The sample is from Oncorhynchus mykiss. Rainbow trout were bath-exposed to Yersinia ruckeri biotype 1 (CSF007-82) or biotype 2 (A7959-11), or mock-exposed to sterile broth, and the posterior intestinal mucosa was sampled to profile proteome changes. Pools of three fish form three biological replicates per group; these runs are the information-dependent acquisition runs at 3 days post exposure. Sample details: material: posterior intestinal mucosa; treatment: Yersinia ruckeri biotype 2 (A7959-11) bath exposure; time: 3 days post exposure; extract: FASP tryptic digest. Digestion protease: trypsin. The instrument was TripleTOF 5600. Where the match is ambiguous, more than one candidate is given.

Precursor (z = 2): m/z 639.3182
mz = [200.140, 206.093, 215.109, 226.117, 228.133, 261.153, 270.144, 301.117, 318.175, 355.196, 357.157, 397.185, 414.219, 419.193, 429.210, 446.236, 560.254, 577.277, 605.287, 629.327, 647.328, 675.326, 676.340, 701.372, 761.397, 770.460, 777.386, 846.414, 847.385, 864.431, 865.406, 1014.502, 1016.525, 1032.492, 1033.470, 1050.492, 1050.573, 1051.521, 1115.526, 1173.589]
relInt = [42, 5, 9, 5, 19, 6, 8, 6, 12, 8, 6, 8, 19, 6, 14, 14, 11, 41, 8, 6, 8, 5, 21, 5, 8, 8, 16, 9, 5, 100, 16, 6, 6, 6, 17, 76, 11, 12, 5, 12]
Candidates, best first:
#1 NLWSTVMQGNK (0.99)
Mods: none
Molecular formula: C55H88N16O17S
Calculated mass: 1276.6234 Da
Matched intensity: 74%
Cleavages seen: 8 of 10
Measured neutral mass: 1276.622 Da
Residues the ladder does not order: N1-L2, N10-K11
Labelled peaks:
y2	261.15
y3	318.18
y4	446.24
y5	577.28
y6	676.34
y7	777.39
y8	864.43
y9	1050.49
b2	228.13
b3	414.22
b6	701.37
y4-NH3	429.21
y5-NH3	560.25
y8-H2O	846.41
y8-NH3	847.39
y9-H2O	1032.49
y9-NH3	1033.47
b3-NH3	397.19
a2	200.14
int(STVM)	419.19